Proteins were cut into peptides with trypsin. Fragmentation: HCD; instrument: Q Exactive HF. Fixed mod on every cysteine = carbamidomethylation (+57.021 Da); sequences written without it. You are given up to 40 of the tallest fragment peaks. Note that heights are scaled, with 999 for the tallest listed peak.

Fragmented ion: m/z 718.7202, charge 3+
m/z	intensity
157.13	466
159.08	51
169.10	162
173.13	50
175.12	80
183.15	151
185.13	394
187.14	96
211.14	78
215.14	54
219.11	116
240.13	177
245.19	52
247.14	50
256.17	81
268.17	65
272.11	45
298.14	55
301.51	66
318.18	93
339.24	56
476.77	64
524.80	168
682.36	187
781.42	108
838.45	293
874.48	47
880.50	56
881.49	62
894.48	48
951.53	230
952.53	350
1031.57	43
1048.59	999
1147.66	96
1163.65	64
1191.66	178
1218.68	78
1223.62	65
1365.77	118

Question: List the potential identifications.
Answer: ALASMDTVFAVPLGVGAHLER (0.99)

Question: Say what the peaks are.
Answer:
157.13 a2
159.08 int AS
175.12 y1
183.15 int PL-CO
185.13 b2
211.14 int PL
219.11 int FA
247.14 int VF
256.17 b3
268.17 int AVP
318.18 int VFA
524.80 y10++
682.36 y6
781.42 y7
838.45 y8
951.53 y9
1031.57 y10-NH3
1048.59 y10
1147.66 y11
1218.68 y12
1365.77 y13

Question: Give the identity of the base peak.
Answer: The peak at m/z 1048.59 is assigned to y10, which represents the last 10 residues (PLGVGAHLER), charge 1+.

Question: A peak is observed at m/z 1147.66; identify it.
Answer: m/z 1147.66 is identified as y11, representing the last 11 residues (VPLGVGAHLER), charge 1+.

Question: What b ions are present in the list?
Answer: b2 and b3.

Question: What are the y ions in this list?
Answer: y1, y6, y7, y8, y9, y10, y11, y12 and y13.